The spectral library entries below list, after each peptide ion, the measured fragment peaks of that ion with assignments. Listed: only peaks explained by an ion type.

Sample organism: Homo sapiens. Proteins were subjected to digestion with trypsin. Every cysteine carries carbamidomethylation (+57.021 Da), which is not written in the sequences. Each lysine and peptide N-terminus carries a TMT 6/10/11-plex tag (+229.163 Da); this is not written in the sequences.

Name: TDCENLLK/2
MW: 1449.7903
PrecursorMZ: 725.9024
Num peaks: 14
230.1701 100 whole tag
303.2226 7 a1
331.2173 14 b1
376.2763 73 y1
446.2458 62 b2
489.3586 14 y2
602.4404 8 y3
707.3218 13 a4
735.3196 26 b4
849.3582 39 b5
934.4536 11 a6
962.4464 42 b6
1005.5603 11 y6
1075.5265 25 b7
Confidence in the match: 0.99

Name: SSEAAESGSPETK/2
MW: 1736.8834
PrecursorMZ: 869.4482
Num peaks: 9
230.1703 100 whole tag
376.2775 23 y1
477.3236 21 y2
533.2756 28 b3
604.3127 20 b4
675.3515 18 b5
703.4177 50 y4
934.5020 17 y7
1035.4707 17 b9
Confidence in the match: 0.99

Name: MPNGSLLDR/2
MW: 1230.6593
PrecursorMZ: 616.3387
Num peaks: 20
112.0873 5 imm. R-NH3
158.0926 8 y1-NH3
175.1189 64 y1
212.1033 7 internal PN
230.1702 100 whole tag
269.1246 6 internal PNG
273.1201 6 y2-NH3
333.2161 31 a1
356.1568 5 internal PNGS
361.2108 31 b1
607.3380 11 parent-H2O^2
629.3310 5 b4
660.3691 4 y6
716.3601 16 b5
774.4139 4 y7
801.4470 4 a6
829.4415 10 b6
854.4319 5 y8-NH3
871.4627 38 y8
1057.5536 7 b8
Confidence in the match: 0.99

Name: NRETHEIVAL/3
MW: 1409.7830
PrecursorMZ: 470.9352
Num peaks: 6
110.0717 96 imm. H
132.1015 100 y1
203.1389 62 y2
230.1703 21 whole tag
498.7551 72 b6^2
555.2965 16 b7^2
Confidence in the match: 0.99

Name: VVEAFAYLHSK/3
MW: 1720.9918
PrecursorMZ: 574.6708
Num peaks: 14
110.0715 100 imm. H
120.0808 58 imm. F
136.0754 69 imm. Y
230.1701 36 whole tag
329.2372 8 b1
376.2755 15 y1
428.3079 11 b2
463.3085 88 y2
557.3487 43 b3
600.3637 49 y3
628.3869 51 b4
747.4642 9 a5
775.4579 48 b5
846.4946 70 b6
Confidence in the match: 0.99